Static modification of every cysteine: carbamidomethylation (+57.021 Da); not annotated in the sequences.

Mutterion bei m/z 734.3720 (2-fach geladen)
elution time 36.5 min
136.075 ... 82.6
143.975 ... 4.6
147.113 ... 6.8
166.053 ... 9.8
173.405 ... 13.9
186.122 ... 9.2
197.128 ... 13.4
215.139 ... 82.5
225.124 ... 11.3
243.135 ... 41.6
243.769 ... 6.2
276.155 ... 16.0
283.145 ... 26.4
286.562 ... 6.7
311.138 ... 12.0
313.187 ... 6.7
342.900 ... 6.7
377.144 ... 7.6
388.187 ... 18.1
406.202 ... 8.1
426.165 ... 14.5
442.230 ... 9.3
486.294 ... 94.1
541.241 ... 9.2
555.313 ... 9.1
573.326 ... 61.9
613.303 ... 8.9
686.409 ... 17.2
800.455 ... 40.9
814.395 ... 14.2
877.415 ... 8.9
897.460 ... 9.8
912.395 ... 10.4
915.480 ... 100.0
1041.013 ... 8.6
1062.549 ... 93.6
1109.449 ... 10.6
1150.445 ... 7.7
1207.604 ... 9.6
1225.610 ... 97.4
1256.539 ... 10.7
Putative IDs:
#1 EIYFDNLSPLEK - 99%
Calculated mass: 1466.7293 Da
Precursor mass error: +0.1 ppm
Intensity explained: 83%
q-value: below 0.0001
From protein: Putative lipoate-protein ligase A (lplA, A0A0D8FUS8)
Residues: 223-234
Organism: Ferrimicrobium acidiphilum
Peak assignments:
915.480 → y8
1225.610 → y10
486.294 → y4
1062.549 → y9
136.075 → imm. Y
215.139 → a2
573.326 → y5
243.135 → b2
800.455 → y7
283.145 → internal YF-CO
388.187 → b3-H2O
686.409 → y6
276.155 → y2
426.165 → internal YFD
311.138 → internal YF
225.124 → b2-H2O
1207.604 → y10-H2O
555.313 → y5-H2O
877.415 → b7-H2O
406.202 → b3
377.144 → internal FDN
147.113 → y1

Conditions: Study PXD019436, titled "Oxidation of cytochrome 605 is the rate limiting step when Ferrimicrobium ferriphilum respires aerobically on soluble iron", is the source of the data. Origin (species): Ferrimicrobium acidiphilum DSM 19497. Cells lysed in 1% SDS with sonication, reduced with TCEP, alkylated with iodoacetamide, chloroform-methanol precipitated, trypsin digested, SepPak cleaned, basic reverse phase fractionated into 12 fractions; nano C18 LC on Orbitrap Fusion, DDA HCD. Conditions of this sample: strain: DSM 19497; material: cells. enzyme=trypsin. Fragmentation was carried out by HCD, with Orbitrap Fusion as the instrument.